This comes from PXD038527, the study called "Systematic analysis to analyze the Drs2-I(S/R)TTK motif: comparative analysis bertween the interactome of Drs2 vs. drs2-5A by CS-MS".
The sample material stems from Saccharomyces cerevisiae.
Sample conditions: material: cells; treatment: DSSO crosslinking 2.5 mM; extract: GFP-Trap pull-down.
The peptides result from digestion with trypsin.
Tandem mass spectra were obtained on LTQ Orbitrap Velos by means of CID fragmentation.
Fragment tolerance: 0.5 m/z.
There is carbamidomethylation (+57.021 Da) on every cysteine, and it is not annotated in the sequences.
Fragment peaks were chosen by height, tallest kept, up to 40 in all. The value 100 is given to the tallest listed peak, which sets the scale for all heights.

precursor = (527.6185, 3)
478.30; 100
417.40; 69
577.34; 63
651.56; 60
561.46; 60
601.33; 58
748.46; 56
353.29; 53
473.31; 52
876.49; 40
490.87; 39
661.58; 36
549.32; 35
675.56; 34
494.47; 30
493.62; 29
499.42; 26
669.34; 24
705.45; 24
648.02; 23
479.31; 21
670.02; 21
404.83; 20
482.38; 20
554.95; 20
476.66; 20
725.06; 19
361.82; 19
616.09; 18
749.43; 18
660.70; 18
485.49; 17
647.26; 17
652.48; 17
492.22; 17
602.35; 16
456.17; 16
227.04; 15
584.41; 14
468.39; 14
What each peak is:
473.31 → y(4)
601.33 → y(5) +Q
748.46 → y(6) +F
876.49 → y(7) +Q
669.34 → y(11)²⁺
478.30 → b(4)
577.34 → b(5) +V
705.45 → b(6) +Q
353.29 → b(6)²⁺
417.40 → b(7)²⁺ +Q
490.87 → b(8)²⁺ +F
554.95 → b(9)²⁺ +Q
647.26 → b(11)²⁺ +NA
227.04 → b(2)-NH3
479.31 → b(4) iso1
602.35 → y(5) iso1
749.43 → y(6) iso1
Putative IDs:
1. SRPHVQQFQNAIR	99%
Mods: none
Monoisotopic mass: 1579.8332 Da
Bond coverage: 8 of 12
Protein: Phospholipid-transporting ATPase DRS2 (DRS2, P39524)
Protein positions: 1249-1261
Measured neutral mass: 1579.834 Da
Specificity: one end was not made by the enzyme